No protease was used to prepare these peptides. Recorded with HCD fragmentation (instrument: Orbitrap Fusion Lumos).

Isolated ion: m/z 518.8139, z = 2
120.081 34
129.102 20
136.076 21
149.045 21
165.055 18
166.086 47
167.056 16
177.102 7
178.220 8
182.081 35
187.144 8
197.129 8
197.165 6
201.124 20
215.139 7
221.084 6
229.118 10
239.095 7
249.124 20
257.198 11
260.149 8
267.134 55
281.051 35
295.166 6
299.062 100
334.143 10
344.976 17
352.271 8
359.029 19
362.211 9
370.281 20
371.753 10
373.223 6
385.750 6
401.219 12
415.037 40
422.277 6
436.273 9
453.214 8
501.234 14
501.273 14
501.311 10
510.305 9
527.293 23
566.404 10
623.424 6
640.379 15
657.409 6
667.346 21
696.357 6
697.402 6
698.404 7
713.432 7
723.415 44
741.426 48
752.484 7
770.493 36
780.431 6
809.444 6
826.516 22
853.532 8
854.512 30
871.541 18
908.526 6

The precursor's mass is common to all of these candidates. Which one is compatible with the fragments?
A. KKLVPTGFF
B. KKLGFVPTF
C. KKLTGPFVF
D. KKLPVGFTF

Choice D, KKLPVGFTF. The b and y ion matches total 9 for A, 11 for B, 8 for C and 13 for D.

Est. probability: 0.99
Fragment assignments: y1 = 166.086; y2 = 267.134; y6 = 667.346; y7 = 780.431; y8 = 908.526; b2 = 257.198; b3 = 370.281; b5 = 566.404; b6 = 623.424; b7 = 770.493; b7++ = 385.750; b8 = 871.541; b8++ = 436.273; y2-H2O = 249.124; y4-H2O = 453.214; b3-H2O = 352.271; b7-H2O = 752.484; b8-H2O = 853.532; b8-NH3 = 854.512; precursor-NH3++ = 510.305; PVGF internal = 401.219; Imm-F = 120.081